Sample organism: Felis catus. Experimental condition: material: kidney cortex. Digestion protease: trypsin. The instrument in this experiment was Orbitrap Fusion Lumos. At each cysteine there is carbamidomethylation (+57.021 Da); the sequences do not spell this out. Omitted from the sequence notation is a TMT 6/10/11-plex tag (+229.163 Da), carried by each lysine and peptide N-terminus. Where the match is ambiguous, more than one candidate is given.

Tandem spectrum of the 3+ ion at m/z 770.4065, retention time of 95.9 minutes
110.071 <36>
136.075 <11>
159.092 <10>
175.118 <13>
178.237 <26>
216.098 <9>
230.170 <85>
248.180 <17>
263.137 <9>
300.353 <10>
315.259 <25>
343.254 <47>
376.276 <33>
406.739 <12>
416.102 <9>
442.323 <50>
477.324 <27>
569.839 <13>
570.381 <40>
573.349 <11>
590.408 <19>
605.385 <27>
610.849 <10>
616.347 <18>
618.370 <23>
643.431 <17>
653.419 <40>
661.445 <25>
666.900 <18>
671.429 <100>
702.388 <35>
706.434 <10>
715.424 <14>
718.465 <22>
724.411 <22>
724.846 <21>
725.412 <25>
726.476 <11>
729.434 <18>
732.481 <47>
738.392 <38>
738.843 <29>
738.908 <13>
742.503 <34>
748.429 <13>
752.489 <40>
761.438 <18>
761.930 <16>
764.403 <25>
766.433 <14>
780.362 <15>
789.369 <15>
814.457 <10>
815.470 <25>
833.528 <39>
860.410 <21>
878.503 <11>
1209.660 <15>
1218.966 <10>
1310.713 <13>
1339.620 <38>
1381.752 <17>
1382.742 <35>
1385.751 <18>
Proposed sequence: IVYICCGEDHTAALTK
Probability correct: 0.99
Close rivals: none
Modified residues: only the fixed ones
Molecular formula: C95[13C]8H167N23[15N]2O30S2
Backbone bonds with an ion: 12 of 15
Protein: HECT domain-containing protein (HERC4, A0ABI7Z8A8)
Location: 244-259
Neutral mass: 2308.198 Da
Marked peaks:
110.071 <36> imm H
136.075 <11> imm Y
159.092 <10> unknown
175.118 <13> unknown
178.237 <26> unknown
216.098 <9> unknown
230.170 <85> whole tag
248.180 <17> unknown
263.137 <9> unknown
300.353 <10> unknown
315.259 <25> a1
343.254 <47> b1
376.276 <33> y1
406.739 <12> unknown
416.102 <9> unknown
442.323 <50> b2
477.324 <27> y2
569.839 <13> unknown
570.381 <40> unknown
573.349 <11> unknown
590.408 <19> y3
605.385 <27> b3
610.849 <10> unknown
616.347 <18> unknown
618.370 <23> unknown
643.431 <17> y4-H2O
653.419 <40> unknown
661.445 <25> y4
666.900 <18> unknown
671.429 <100> unknown
702.388 <35> unknown
706.434 <10> unknown
715.424 <14> unknown
718.465 <22> b4
724.411 <22> unknown
724.846 <21> unknown
725.412 <25> unknown
726.476 <11> unknown
729.434 <18> unknown
732.481 <47> y5
738.392 <38> unknown
738.843 <29> b10²⁺
738.908 <13> unknown
742.503 <34> unknown
748.429 <13> unknown
752.489 <40> unknown
761.438 <18> unknown
761.930 <16> unknown
764.403 <25> precursor-H2O³⁺
766.433 <14> unknown
780.362 <15> b11-H2O²⁺
789.369 <15> b11²⁺
814.457 <10> unknown
815.470 <25> unknown
833.528 <39> y6
860.410 <21> b13²⁺
878.503 <11> b5
1209.660 <15> unknown
1218.966 <10> unknown
1310.713 <13> unknown
1339.620 <38> b9
1381.752 <17> unknown
1382.742 <35> unknown
1385.751 <18> unknown